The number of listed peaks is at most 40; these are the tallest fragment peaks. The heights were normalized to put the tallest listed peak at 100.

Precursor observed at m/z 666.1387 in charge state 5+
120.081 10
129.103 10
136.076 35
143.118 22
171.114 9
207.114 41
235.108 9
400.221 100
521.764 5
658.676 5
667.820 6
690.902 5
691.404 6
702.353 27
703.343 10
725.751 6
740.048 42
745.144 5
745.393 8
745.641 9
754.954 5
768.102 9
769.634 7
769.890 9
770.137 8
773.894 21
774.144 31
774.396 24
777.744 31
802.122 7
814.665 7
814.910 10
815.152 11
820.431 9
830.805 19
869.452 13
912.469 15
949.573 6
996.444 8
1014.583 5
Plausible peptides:
1) AYDNKEFQIIMDRLALAYEQDPGRWQR | very likely, 90%
Modified residues: none
Chemical formula: C148H224N42O44S
Monoisotopic mass: 3325.6302 Da
Intensity explained: 59%
Bond coverage: 12 of 26
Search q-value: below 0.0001
Protein: Adenosylhomocysteinase (ahcY, Q72EH1)
Protein positions: 166-192
Organism: Nitratidesulfovibrio vulgaris
Order not shown by the fragments: A1-Y2, D3-K5, E6-F7, D12-L14, A15-L16, Y18-E19, Q20-D21, P22-R27
Peak identities:
mz,ion
120.08,imm F
136.08,imm Y
207.11,a2
235.11,b2
400.22,y6²⁺
521.76,y8²⁺
658.68,y16³⁺
667.82,y10²⁺
702.35,y17³⁺
703.34,y11²⁺
740.05,y18³⁺
777.74,y19³⁺
820.43,y20³⁺
869.45,b14²⁺
912.47,y22³⁺
996.44,b8

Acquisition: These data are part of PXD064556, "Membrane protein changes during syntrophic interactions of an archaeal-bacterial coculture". The study covers Nitratidesulfovibrio vulgaris str. Hildenborough and Methanococcus maripaludis S2. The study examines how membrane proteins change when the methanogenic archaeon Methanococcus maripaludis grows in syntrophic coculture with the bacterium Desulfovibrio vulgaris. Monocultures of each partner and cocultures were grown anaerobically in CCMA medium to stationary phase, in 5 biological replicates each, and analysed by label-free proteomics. Sample conditions: material: whole cells; medium: CCMA medium, anaerobic, 37 °C; time: stationary phase. The peptides result from digestion with trypsin. MS2 spectra: HCD, acquired on Orbitrap Exploris 480.